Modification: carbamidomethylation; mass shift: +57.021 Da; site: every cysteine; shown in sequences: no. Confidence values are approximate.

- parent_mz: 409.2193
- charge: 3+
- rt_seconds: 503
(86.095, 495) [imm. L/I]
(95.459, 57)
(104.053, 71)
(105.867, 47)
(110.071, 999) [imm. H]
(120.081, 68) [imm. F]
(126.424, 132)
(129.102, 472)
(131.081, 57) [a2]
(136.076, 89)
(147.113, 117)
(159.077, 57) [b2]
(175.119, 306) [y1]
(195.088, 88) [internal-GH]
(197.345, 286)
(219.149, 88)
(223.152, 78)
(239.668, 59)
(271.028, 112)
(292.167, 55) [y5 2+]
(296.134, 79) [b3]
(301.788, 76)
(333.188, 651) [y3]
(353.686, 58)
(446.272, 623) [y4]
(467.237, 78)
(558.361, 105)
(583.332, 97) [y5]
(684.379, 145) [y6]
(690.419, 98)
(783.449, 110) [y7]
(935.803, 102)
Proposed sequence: TGHFVTHISAR
Confidence in the match: 99%
Runners-up: none
Mods: none
Molecular formula: C54H84N18O15
Calculated mass: 1224.6364 Da
Precursor error: -0.2 ppm
Backbone bonds with an ion: 8 of 10
Organism: Sordaria macrospora
Measured neutral mass: 1224.636 Da
Peptide ends: one end was not made by the enzyme
Residues whose order the peaks leave open: T1-G2, S9-A10

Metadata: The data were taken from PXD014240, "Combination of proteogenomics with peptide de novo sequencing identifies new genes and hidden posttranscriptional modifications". Sample organism: Sordaria macrospora. Experimental condition: strain: R19027 (wild type); genotype: wild type; genome: PRJNA391581; material: mycelium; time: 7 days; medium: BMM liquid medium; method: trypsin digestion, pH 8. The peptides come from proteins digested with trypsin.